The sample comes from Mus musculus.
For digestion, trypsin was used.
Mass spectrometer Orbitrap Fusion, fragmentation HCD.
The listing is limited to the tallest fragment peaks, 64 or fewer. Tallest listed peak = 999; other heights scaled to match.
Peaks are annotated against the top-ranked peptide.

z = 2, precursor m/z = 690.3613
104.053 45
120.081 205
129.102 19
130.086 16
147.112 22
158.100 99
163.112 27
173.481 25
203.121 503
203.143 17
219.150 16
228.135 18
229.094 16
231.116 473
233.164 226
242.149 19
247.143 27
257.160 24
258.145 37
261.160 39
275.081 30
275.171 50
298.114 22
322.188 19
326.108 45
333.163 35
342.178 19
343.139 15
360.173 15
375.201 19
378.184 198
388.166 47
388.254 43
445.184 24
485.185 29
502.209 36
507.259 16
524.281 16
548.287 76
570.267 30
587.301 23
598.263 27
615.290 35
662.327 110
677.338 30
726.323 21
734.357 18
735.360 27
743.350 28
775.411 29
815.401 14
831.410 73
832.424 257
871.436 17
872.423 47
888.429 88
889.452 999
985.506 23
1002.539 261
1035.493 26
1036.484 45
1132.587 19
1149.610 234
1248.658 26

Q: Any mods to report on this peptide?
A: Yes, report carbamidomethylation on C9.

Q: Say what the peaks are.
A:
- 104.053: Imm-M
- 120.081: Imm-F
- 129.102: y1-H2O
- 130.086: y1-NH3
- 147.112: y1
- 203.121: a2
- 219.150: internal-VF-CO
- 228.135: internal-IN
- 231.116: b2
- 233.164: internal-FI-CO
- 242.149: internal-LQ
- 247.143: internal-VF
- 257.160: y2-H2O
- 258.145: y2-NH3
- 261.160: internal-FI
- 275.081: internal-NC(+57.02)
- 275.171: y2
- 342.178: internal-GGIN
- 360.173: b3-H2O
- 375.201: internal-FIGG
- 378.184: b3
- 388.166: internal-INC(+57.02)
- 388.254: y3
- 445.184: internal-GINC(+57.02)
- 548.287: b5
- 587.301: b6-H2O
- 662.327: y5
- 775.411: y6
- 872.423: y8-NH3
- 889.452: y8
- 985.506: y9-NH3
- 1002.539: y9
- 1132.587: y10-NH3
- 1149.610: y10

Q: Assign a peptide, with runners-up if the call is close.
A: MVFIGGINC(+57.02)LQK
Estimated probability: 99%

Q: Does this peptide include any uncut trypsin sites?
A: None present.

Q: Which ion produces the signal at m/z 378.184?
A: Ion: b3. m/z: 378.184. Corresponds to the first 3 residues (MVF), charge 1+.